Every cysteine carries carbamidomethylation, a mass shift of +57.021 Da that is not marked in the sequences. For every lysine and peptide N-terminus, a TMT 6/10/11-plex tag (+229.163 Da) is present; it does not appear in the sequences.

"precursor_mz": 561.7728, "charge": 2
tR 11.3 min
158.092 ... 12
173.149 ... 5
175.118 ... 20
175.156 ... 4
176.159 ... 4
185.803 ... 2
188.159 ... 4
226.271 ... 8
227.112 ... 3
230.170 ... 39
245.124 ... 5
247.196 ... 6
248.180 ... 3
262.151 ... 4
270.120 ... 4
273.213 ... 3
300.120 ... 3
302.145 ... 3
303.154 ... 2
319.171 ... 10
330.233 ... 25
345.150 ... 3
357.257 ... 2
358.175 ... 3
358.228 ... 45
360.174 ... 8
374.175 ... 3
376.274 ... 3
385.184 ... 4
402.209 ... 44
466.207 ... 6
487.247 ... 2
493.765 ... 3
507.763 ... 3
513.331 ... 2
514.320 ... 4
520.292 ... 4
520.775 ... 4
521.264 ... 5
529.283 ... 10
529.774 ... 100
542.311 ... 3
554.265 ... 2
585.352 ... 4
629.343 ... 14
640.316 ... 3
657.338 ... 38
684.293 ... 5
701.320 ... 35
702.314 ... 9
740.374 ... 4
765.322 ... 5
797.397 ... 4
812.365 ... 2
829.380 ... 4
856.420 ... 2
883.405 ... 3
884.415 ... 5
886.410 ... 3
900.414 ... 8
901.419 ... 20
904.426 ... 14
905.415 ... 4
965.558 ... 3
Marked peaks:
y1	175.12
y2	262.15
y3	319.17
y4	466.21
y7	765.32
b1	358.23
b3	542.31
b4	657.34
y1-17	158.09
y2-17	245.12
y3-17	302.15
y4-64	402.21
y7-64	701.32
b4-17	640.32
b5-64	740.37
b6-64	797.40
a1	330.23
a3	514.32
a4	629.34
precursor-64(2+)	529.77
internal PSD	300.12
cleaved tag	230.17
Call: QPSDM[Oxidation]GSR
How sure: 99%
Modifications: oxidation on M5
Precursor error: -2.5 ppm
Share of listed intensity explained: 68%
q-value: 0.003
From protein: Signal-induced proliferation-associated 1-like protein 3 (SIPA1L3, O60292)
Location: 1401-1408
Measured neutral mass: 1121.531 Da

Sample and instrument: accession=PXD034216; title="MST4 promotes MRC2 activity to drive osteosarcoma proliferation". The analysed material came from Homo sapiens. Experimental condition: strain: SaOS-2; material: osteosarcoma cells; tmt mix: MST4 overexpression and empty vector control, three replicates each. Peptides were produced with trypsin as the protease. Instrument = Orbitrap Fusion; fragmentation = HCD.